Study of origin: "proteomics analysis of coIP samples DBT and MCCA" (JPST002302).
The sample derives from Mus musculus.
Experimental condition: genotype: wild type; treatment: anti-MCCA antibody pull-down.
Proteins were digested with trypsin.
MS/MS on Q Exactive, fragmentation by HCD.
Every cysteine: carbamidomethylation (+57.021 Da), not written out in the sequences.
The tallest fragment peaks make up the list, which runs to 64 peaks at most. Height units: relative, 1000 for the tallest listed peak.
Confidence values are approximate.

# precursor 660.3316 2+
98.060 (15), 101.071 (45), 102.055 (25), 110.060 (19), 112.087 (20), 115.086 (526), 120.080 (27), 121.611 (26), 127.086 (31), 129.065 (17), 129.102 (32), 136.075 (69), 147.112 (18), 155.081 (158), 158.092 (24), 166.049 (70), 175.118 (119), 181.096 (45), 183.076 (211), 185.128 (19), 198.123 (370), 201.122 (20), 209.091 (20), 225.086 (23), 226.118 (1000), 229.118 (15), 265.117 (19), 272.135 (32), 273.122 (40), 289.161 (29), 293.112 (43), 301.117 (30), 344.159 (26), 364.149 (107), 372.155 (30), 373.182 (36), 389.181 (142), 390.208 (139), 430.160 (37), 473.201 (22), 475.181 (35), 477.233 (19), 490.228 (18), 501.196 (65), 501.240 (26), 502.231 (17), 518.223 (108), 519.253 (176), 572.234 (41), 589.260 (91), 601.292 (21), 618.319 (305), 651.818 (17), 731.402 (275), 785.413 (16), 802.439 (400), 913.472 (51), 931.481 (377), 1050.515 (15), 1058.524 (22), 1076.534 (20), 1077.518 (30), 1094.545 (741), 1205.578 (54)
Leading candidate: [+26.0157]-AQYEALVETNR 75%; alternatively another sequence or form 25%
Precursor neutral mass: 1318.649 Da
Assignments:
98.060 → b1
101.071 → imm. Q
102.055 → imm. E
112.087 → imm. R-17
136.075 → imm. Y
158.092 → y1-17
175.118 → y1
185.128 → int AL
198.123 → a2
201.122 → int VE-28
209.091 → b2-17
226.118 → b2
229.118 → int VE
265.117 → int YE-28
272.135 → y2-17
289.161 → y2
293.112 → int YE
364.149 → int YEA
372.155 → b3-17
373.182 → y3-17
389.181 → b3
390.208 → y3
477.233 → int YEAL
490.228 → a4
501.196 → b4-17
501.240 → y4-18
518.223 → b4
519.253 → y4
572.234 → b5-17
589.260 → b5
601.292 → y5-17
618.319 → y5
651.818 → parent-17^2
731.402 → y6
785.413 → y7-17
802.439 → y7
913.472 → y8-18
931.481 → y8
1076.534 → y9-18
1077.518 → y9-17
1094.545 → y9
1205.578 → y10-17